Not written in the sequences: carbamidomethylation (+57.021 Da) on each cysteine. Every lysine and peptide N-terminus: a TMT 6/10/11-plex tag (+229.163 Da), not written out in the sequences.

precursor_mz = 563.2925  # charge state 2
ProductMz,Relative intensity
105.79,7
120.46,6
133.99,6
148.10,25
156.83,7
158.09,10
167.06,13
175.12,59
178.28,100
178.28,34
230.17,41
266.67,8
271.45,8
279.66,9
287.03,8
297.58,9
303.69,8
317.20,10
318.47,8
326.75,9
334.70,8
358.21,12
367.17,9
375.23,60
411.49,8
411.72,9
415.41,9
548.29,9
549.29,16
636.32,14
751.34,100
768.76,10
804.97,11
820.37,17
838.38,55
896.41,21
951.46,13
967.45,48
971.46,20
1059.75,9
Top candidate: SMTSDSLR
Estimated confidence: 99%
PTMs: only the fixed ones; Elemental formula: C42[13C]4H81N12[15N]O17S; Error: +0.5 ppm; Explained intensity: 48%; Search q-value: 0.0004; Specificity: one end was not made by the enzyme; Residues the ladder does not order: M2-T3
What each peak is:
- b5, 751.34
- y3, 375.23
- y1, 175.12
- b6, 838.38
- intact tag, 230.17
- b6-H2O, 820.37
- b3, 549.29
- b4, 636.32
- b7, 951.46
- y3-NH3, 358.21
- b1, 317.20
- y1-NH3, 158.09

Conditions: Species in the dataset: Canis lupus familiaris and Angiostrongylus vasorum. Experimental condition: material: serum; health: healthy; tmt channels: Angiostrongylus vasorum ESP-treated and PBS control, 5 dogs each; extract: post-polymer N-terminal peptides (TAILS). The digest was prepared with trypsin. Instrument: Orbitrap Fusion Lumos, HCD.